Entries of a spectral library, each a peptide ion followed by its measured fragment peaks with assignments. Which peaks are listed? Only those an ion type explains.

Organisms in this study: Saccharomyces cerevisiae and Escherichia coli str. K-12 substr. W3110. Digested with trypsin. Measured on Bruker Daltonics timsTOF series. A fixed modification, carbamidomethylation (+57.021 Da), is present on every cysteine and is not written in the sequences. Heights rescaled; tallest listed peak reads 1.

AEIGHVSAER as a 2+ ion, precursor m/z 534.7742
286.155 (0.08) y2-18
287.132 (0.10) y2-17
375.202 (0.08) y3
462.227 (0.52) y4
480.252 (0.12) a5
508.258 (0.11) b5
543.287 (0.08) y5-18
561.298 (0.73) y5
607.315 (0.09) b6
698.357 (0.53) y6
737.354 (0.10) y7-18
755.374 (1.00) y7
868.461 (0.77) y8
979.484 (0.17) y9-18
997.513 (0.11) y9
1068.545 (0.49) p
Probability: 99%